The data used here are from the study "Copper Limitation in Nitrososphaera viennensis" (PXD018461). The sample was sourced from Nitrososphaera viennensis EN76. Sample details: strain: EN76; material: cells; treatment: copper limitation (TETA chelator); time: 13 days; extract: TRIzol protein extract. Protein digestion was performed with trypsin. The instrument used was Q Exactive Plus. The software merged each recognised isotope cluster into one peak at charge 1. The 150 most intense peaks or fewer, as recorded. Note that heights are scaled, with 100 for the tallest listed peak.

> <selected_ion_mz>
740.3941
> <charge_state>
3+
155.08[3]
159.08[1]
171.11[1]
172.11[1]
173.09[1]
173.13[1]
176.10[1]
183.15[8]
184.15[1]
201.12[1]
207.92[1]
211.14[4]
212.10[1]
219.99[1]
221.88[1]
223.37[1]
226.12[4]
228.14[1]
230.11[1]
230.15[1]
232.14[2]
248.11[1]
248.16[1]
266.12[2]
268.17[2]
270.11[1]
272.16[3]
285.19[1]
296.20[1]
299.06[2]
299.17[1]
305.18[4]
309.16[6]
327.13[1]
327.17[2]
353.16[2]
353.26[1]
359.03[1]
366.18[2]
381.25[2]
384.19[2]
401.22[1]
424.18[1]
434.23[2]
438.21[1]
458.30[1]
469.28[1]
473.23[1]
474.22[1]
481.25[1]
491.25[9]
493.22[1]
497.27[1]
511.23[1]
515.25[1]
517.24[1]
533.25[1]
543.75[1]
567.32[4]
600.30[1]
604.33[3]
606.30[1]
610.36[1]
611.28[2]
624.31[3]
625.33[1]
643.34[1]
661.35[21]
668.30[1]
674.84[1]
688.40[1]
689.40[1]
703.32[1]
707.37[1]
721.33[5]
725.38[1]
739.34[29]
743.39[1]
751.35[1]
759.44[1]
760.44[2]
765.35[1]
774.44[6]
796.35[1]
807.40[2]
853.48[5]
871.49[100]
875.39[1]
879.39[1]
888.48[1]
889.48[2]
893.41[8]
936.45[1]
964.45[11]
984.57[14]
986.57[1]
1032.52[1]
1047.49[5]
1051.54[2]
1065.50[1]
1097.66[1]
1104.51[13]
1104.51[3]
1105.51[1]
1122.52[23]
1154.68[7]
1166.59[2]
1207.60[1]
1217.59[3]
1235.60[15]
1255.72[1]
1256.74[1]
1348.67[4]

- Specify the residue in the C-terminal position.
  Lysine (K)

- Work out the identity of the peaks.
  155.08 → PG internal
159.08 → GT internal
171.11 → GL internal
173.09 → AT internal
183.15 → LP-CO internal
184.15 → LP-CO internal iso1
211.14 → LP internal
226.12 → PGA internal
228.14 → GLG internal
230.15 → y2-H2O
248.11 → b3-H2O
248.16 → y2
266.12 → b3
268.17 → PIG internal
270.11 → DPG internal
272.16 → GTL internal
305.18 → y3
327.17 → PGAT internal
353.16 → b4
381.25 → GLLP internal
384.19 → PGATG internal
434.23 → y4
438.21 → b10-H2O++
474.22 → y5-NH3
491.25 → y5
493.22 → b6-H2O
497.27 → PGATGL internal
533.25 → b12++
567.32 → PIGLGE internal
604.33 → y6
606.30 → b7-H2O
624.31 → b7
643.34 → y7-H2O
661.35 → y7
674.84 → b15++
721.33 → b8-H2O
774.44 → y8
853.48 → y9-H2O
871.49 → y9
875.39 → b10-H2O
893.41 → b10
936.45 → a11
964.45 → b11
984.57 → y10
1047.49 → b12-H2O
1065.50 → b12
1097.66 → y11
1104.51 → b13-H2O
1105.51 → b13-H2O iso1
1122.52 → b13
1154.68 → y12
1207.60 → a14
1217.59 → b14-H2O
1235.60 → b14
1255.72 → y13

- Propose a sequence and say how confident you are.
  AGHSGTLDPGATGLLPIGLGEGTK (prob. 0.99)

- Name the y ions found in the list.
  y2, y3, y4, y5, y6, y7, y8, y9, y10, y11, y12 and y13.